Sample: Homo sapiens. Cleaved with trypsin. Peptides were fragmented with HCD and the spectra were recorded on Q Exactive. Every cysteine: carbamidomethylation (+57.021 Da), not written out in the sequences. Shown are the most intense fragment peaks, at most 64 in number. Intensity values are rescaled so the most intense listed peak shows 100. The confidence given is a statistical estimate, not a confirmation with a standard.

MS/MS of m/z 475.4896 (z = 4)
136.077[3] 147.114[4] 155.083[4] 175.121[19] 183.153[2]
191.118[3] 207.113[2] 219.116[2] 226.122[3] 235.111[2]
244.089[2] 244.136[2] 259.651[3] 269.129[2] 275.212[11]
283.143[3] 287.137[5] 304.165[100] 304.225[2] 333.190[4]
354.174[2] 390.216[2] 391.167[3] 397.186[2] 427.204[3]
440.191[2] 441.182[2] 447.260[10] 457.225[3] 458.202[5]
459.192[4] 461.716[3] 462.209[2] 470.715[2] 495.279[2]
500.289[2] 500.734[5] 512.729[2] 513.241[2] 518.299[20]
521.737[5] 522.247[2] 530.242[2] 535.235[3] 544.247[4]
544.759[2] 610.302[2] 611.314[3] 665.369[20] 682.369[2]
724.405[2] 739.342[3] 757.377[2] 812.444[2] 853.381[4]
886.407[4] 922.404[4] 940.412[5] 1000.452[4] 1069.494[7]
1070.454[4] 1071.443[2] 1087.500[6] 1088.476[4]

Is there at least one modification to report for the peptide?
No, there is none to report.

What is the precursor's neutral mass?
Result 1897.929 Da; calc: (m/z − 1.00728) × 4.

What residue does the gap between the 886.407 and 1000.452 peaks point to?
With a residue mass of 114.043, asparagine (N) matches the gap of 114.045.

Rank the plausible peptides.
FPLHFDENSFFAGDKK
Reliability: 99%
Alternative assignments: -

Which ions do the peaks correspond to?
y6 = 665.369, y5 = 518.299, y2 = 275.212, y4 = 447.260, b9-H2O = 1069.494, b9 = 1087.500, b8^2 = 500.734, y1 = 147.114, b9^2 = 544.247, b7 = 886.407, b8 = 1000.452, y6^2 = 333.190, b9-NH3 = 1070.454, int. FAGD = 391.167, b9-H2O^2 = 535.235, y5^2 = 259.651, int. PLHFD = 610.302, b4 = 495.279, y5-H2O = 500.289, y7 = 812.444, b6 = 757.377

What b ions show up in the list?
b4, b6, b7, b8 and b9.